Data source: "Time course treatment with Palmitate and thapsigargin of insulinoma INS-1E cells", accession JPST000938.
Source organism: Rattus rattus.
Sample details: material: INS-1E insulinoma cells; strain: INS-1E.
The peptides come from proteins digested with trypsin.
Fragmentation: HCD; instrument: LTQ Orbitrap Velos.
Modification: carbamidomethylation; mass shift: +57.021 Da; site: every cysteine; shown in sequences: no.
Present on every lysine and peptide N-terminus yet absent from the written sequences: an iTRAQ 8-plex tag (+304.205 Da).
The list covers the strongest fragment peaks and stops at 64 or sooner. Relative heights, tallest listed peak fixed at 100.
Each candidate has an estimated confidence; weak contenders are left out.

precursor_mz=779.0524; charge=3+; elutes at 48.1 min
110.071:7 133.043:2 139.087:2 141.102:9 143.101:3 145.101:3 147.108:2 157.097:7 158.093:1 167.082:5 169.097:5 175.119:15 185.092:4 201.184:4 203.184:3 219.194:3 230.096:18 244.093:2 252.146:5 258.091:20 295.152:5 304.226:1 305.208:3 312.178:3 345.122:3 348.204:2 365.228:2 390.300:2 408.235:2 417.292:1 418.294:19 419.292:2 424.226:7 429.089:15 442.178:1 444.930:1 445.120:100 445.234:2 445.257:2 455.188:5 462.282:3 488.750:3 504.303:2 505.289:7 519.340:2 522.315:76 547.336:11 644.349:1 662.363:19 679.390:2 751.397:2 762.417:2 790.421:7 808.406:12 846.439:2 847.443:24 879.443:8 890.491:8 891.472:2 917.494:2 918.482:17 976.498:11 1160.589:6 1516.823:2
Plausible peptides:
#1 LEDQGAPCPSPAGGGDPLHR [secure, 99%]
Modifications: only the fixed ones
Formula: C91[13C]7H155N30[15N]O33S
Calculated mass: 2334.1329 Da
Precursor mass error: +1.0 ppm
Bond coverage: 14 of 19
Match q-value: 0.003
Residues whose order the peaks leave open: P7-C8, P9-S10, G14-D16, P17-L18
Annotated peaks:
110.071 7 imm H
133.043 2 imm C(cam)
139.087 2 ?
141.102 9 internal-AP-CO
143.101 3 ?
145.101 3 ?
147.108 2 ?
157.097 7 internal-PS-CO
158.093 1 y1-NH3
167.082 5 internal-PS-H2O
169.097 5 internal-AP
175.119 15 y1
185.092 4 internal-PS
201.184 4 ?
203.184 3 ?
219.194 3 ?
230.096 18 internal-PC-CO
244.093 2 internal-DQ
252.146 5 ?
258.091 20 internal-PC
295.152 5 y2-NH3
304.226 1 ?
305.208 3 whole tag
312.178 3 y2
345.122 3 internal-CPS
348.204 2 internal-PLH
365.228 2 ?
390.300 2 a1
408.235 2 y3-NH3
417.292 1 ?
418.294 19 b1
419.292 2 b1 isotope
424.226 7 ?
429.089 15 ?
442.178 1 internal-PCPS
444.930 1 ?
445.120 100 ?
445.234 2 ?
445.257 2 ?
455.188 5 internal-PAGGGD
462.282 3 ?
488.750 3 y10 2+
504.303 2 y4-H2O
505.289 7 y4-NH3
519.340 2 a2
522.315 76 y4
547.336 11 b2
644.349 1 b3-H2O
662.363 19 b3
679.390 2 ?
751.397 2 y7
762.417 2 ?
790.421 7 b4
808.406 12 y8
846.439 2 ?
847.443 24 b5
879.443 8 y9
890.491 8 a6
891.472 2 ?
917.494 2 ?
918.482 17 b6
976.498 11 y10
1160.589 6 y12
1516.823 2 ?